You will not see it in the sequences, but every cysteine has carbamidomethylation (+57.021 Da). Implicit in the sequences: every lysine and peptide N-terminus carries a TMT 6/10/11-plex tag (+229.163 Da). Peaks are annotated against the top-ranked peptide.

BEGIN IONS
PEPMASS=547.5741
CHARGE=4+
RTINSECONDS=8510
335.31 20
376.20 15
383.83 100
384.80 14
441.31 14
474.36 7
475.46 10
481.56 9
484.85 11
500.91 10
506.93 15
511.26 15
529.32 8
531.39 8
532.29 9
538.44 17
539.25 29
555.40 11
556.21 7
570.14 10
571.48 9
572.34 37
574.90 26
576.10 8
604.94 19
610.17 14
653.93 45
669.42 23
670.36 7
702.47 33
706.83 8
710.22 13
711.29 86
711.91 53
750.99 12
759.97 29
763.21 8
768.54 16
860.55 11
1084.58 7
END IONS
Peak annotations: 383.83 y5^2, 711.29 b12^2, 653.93 y11^2, 572.34 y3, 702.47 b12-18^2, 759.97 y13^2 or b13^2, 574.90 y9^2, 669.42 y4 or b4, 335.31 y4^2 or b4^2, 768.54 b5, 376.20 y1, 511.26 b8-18^2, 441.31 b6^2, 610.17 y10^2, 710.22 y12^2, 750.99 b13-18^2 or y13-18^2, 475.46 y2, 531.39 y8^2
ID: IQVVVLSASDASPPPVK with a sodium ion in place of a proton (+21.982 Da); the site is not settled 90%
Species: Homo sapiens

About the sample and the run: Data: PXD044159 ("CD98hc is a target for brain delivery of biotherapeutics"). The sample under study is from Homo sapiens. Proteolysis: trypsin. Spectra from Orbitrap Fusion, fragmentation method CID. The fragment scans are low resolution (about ±0.5 m/z).